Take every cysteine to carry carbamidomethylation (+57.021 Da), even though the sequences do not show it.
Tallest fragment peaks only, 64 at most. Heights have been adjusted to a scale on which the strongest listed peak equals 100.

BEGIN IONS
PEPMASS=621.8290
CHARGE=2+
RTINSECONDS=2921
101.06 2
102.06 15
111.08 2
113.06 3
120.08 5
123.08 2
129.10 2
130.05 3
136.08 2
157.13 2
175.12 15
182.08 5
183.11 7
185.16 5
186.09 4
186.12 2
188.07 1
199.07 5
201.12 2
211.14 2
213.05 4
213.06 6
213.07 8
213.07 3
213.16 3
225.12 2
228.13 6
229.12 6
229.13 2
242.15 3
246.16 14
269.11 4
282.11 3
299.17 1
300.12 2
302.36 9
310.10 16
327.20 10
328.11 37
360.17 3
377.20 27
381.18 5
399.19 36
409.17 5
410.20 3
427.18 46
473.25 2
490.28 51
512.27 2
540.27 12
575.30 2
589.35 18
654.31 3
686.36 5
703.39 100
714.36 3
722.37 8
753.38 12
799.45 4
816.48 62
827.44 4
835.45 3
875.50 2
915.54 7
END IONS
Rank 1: (pyro)-QSEVINVLMAR, 99%
Modified residues: cyclisation to pyroglutamate on the N-terminus; Chemical formula: C53H91N15O17S; Monoisotopic mass: 1241.6438 Da; Cleavages seen: 9 of 10; Neutral mass: 1241.643 Da
Matched peaks: {"imm(E)": 102.06, "y1": 175.12, "internal-VI-CO": 185.16, "b2": 199.07, "internal-EV-CO": 201.12, "internal-VI": 213.16, "internal-IN": 228.13, "internal-EV": 229.12, "y2-NH3": 229.13, "y2": 246.16, "a3": 300.12, "b3-H2O": 310.10, "internal-VIN": 327.20, "b3": 328.11, "y3-NH3": 360.17, "y3": 377.20, "a4": 399.19, "b4-H2O": 409.17, "b4": 427.18, "y4-NH3": 473.25, "y4": 490.28, "a5": 512.27, "b5": 540.27, "y5": 589.35, "b6": 654.31, "y6-NH3": 686.36, "y6": 703.39, "b7": 753.38, "y7-NH3": 799.45, "y7": 816.48, "y8": 915.54}

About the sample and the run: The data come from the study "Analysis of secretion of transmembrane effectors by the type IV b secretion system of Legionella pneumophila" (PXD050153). Taxonomy: Legionella pneumophila. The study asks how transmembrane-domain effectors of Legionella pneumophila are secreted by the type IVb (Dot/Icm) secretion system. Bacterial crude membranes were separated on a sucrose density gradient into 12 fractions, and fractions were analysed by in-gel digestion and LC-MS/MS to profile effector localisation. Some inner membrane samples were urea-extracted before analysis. Digestion of the proteins employed trypsin. Spectra were acquired by HCD fragmentation; the instrument was Q Exactive.